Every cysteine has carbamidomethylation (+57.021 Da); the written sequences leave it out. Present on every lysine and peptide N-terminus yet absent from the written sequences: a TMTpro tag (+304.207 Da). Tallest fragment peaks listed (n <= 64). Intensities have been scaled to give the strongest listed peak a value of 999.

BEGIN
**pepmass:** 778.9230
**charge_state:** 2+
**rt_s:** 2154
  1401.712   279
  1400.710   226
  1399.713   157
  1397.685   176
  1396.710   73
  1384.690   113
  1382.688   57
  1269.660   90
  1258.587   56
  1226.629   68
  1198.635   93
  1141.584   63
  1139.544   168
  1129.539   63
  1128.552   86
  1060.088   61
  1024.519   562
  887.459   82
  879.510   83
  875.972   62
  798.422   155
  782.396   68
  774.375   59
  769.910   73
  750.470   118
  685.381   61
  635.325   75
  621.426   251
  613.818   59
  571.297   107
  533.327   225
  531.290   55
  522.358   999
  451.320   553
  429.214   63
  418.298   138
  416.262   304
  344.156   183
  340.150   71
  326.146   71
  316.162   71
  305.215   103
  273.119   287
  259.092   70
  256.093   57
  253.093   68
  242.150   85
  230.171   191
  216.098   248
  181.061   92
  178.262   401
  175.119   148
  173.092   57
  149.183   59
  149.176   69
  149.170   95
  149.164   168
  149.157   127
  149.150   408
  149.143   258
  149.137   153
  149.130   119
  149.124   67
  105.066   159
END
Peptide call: IDHLNEDQLR (0.99)
Modified residues: only the fixed ones
Precursor error: +2.3 ppm
Cleavages seen: 8 of 9
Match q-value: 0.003
Source protein: Troponin T, cardiac muscle (Tnnt2, P50752)
Precursor neutral mass: 1555.831 Da
Termini: one end was not made by the enzyme
Residues whose order the peaks leave open: N5-E6
Assigned peaks: 175.119 -> y1, 305.215 -> whole tag, 416.262 -> y3, 418.298 -> b1, 531.290 -> y4, 533.327 -> b2, 571.297 -> b7 2+, 635.325 -> b8 2+, 769.910 -> p-H2O 2+, 774.375 -> y6, 879.510 -> b5-H2O, 887.459 -> y7, 1024.519 -> y8, 1139.544 -> y9, 1141.584 -> b7

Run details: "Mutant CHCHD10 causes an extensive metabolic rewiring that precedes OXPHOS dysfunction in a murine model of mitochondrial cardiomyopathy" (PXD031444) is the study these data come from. This sample is of Mus musculus origin. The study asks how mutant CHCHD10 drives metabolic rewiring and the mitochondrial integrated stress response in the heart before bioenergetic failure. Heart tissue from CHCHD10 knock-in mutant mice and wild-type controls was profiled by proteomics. The protease used was trypsin. Setup: Orbitrap Fusion Lumos, HCD.